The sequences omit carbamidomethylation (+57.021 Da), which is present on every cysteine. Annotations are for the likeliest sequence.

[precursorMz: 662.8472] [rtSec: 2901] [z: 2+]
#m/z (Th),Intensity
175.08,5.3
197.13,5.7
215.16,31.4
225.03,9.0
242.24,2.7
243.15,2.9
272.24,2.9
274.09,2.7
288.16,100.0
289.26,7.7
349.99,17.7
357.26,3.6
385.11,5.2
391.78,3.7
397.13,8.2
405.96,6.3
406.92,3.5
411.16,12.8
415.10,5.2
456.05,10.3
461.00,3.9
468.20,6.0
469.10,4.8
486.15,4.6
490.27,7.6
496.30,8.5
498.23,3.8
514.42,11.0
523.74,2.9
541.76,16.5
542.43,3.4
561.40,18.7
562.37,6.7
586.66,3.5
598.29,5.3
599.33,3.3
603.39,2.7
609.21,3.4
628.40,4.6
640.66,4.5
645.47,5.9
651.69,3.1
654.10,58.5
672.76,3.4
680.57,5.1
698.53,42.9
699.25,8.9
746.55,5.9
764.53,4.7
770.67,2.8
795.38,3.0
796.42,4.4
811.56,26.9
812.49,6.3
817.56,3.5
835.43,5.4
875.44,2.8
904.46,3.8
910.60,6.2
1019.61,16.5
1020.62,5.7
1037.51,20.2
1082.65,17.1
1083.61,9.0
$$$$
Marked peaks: 175.08 [y1] | 288.16 [y2] | 490.27 [y4] | 561.40 [y5] | 698.53 [y6] | 349.99 [y6(2+)] | 811.56 [y7] | 910.60 [y8] | 456.05 [y8(2+)] | 1082.65 [y10] | 541.76 [y10(2+)] | 243.15 [b2] | 514.42 [b5] | 764.53 [b7] | 835.43 [b8] | 1037.51 [b10] | 680.57 [y6-H2O] | 225.03 [b2-H2O] | 397.13 [b4-H2O] | 496.30 [b5-H2O] | 746.55 [b7-H2O] | 817.56 [b8-H2O] | 904.46 [b9-H2O] | 1019.61 [b10-H2O] | 215.16 [a2] | 272.24 [a3] | 654.10 [parent-H2O(2+)] | 562.37 [y5+i] | 812.49 [y7+i] | 1020.62 [b10-H2O+i] | 1083.61 [y10+i]
Leading candidate: EIGDVIHASDLR, 0.99
Modified residues: none; Elemental formula: C56H93N17O20; Calculated mass: 1323.6783 Da; Bonds covered: 8 of 11; Protein: Large ribosomal subunit protein bL25 (rplY, A9W5L4); Position in protein: 155-166; Taxon: Methylorubrum extorquens; Precursor neutral mass: 1323.680 Da; Stretches of unproven order: E1-I2, G3-D4, S9-D10

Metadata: The specimen is from Methylorubrum extorquens PA1. Conditions of this sample: strain: PA1; material: bacterial cells; setting: in planta (Arabidopsis thaliana phyllosphere). The sample was digested using trypsin. Data were collected with HCD fragmentation on Orbitrap Fusion. Fragment m/z values are accurate only to about 0.5.